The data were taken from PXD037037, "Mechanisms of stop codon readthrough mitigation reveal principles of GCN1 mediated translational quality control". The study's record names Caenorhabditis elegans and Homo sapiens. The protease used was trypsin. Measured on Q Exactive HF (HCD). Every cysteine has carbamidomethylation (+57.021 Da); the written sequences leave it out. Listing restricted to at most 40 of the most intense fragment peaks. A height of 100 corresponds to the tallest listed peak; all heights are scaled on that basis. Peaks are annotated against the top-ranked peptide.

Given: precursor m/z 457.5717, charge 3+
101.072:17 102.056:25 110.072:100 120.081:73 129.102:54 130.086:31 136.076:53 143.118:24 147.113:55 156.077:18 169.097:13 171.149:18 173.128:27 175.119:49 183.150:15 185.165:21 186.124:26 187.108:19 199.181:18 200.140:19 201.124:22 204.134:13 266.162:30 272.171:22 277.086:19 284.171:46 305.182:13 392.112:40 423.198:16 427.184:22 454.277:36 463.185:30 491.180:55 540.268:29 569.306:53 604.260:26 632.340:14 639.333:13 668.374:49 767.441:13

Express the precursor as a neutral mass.
1369.693 Da, calculated as (m/z − 1.00728) × 3.

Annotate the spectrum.
147.113 [y1], 284.171 [y2], 454.277 [y4], 569.306 [y5], 668.374 [y6], 767.441 [y7], 277.086 [b2], 392.112 [b3], 491.180 [b4], 604.260 [b5], 129.102 [y1-H2O], 130.086 [y1-NH3], 266.162 [y2-H2O], 427.184 [b4-CH4SO], 540.268 [b5-CH4SO], 639.333 [b6-CH4SO], 463.185 [a4], 423.198 [DGLH internal], 102.056 [immonium E], 110.072 [immonium H]

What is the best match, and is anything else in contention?
M(+15.99)EDVLVVDGLHK (high, 99%)

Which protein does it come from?
Multicopper oxidase (CELE_F21D5.3, Q19687, Caenorhabditis elegans), residues 103 to 114.

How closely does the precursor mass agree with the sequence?
The calculated m/z comes out at 457.5710, for an error of +1.5 ppm.